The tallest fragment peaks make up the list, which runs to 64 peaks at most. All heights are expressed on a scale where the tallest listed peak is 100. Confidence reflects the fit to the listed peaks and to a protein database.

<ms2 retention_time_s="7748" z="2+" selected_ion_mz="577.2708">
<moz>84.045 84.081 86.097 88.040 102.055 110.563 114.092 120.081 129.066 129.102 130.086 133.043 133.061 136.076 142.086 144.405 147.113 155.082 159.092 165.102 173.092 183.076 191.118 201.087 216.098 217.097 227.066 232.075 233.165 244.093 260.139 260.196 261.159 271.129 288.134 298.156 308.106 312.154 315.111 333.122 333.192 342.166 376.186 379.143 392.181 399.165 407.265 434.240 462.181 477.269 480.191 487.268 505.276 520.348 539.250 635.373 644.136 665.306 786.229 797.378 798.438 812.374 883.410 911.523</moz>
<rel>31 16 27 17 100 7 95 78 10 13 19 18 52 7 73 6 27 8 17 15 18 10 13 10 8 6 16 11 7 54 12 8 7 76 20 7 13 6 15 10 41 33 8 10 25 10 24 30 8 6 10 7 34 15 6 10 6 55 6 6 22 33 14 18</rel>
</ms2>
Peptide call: [+42.0106]-VEAFC[+57.0215]ATWK
Chance of being right: 0.99
Not ruled out: nothing close
Molecular formula: C53H76N12O15S
Precursor mass error: -0.3 ppm
Intensity explained: 68%
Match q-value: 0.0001
Stretches of unproven order: none
Peaks accounted for: 147.11 (y1), 333.19 (y2), 434.24 (y3), 505.28 (y4), 665.31 (y5), 812.37 (y6), 883.41 (y7), 142.09 (b1), 271.13 (b2), 342.17 (b3), 129.10 (y1-H2O), 130.09 (y1-NH3), 487.27 (y4-H2O), 114.09 (a1), 155.08 (internal AT-H2O), 173.09 (internal AT), 183.08 (internal EA-H2O), 201.09 (internal EA), 232.08 (internal C[+57.0215]A), 260.14 (internal TW-CO), 288.13 (internal TW), 308.11 (internal FC[+57.0215]), 315.11 (internal C[+57.0215]AT-H2O), 333.12 (internal C[+57.0215]AT), 379.14 (internal AFC[+57.0215]), 480.19 (internal FC[+57.0215]AT), 84.05 (E-H2O immonium), 84.08 (K-NH3 immonium), 102.06 (E immonium), 120.08 (F immonium), 133.04 (C(cam) immonium), 159.09 (W immonium)

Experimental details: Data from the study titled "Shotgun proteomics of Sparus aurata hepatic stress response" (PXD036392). Origin (species): Sparus aurata. Sample details: material: liver; trial: net handling; time: 45 days. Protein cleavage by trypsin. Spectra from Q Exactive.